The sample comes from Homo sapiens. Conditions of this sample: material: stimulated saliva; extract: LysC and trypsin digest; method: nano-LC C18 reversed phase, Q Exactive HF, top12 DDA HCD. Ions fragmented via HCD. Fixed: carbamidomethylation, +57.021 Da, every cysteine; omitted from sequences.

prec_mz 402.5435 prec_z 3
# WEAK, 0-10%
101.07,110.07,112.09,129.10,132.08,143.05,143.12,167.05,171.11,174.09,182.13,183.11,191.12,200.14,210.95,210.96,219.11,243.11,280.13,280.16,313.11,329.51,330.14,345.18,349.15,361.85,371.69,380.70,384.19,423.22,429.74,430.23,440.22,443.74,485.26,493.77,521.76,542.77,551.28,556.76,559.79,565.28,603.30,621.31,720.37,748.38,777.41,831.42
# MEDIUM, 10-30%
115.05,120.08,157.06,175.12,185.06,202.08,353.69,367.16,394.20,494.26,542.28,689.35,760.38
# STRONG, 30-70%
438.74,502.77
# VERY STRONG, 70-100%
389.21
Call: SNQVAFGRGNR
Estimated confidence: very high
Modifications: none; Neutral mass: 1204.609 Da
Fragment ions: immonium Q (101.07) | immonium R-17 (112.09) | immonium F (120.08) | internal VA-28 (143.12) | internal VA (171.11) | a2 (174.09) | y1 (175.12) | b2-17 (185.06) | internal AF-28 (191.12) | b2 (202.08) | internal AF (219.11) | internal NQ (243.11) | y5^2+ (280.16) | b3-17 (313.11) | b3 (330.14) | y6-17^2+ (345.18) | y6^2+ (353.69) | y7-17^2+ (380.70) | y7^2+ (389.21) | y8-17^2+ (430.23) | y8^2+ (438.74) | y4-17 (485.26) | y9-17^2+ (494.26) | y9^2+ (502.77) | y5-17 (542.28) | y10-17^2+ (551.28) | y10^2+ (559.79) | y6-17 (689.35) | y7-17 (760.38) | y7 (777.41)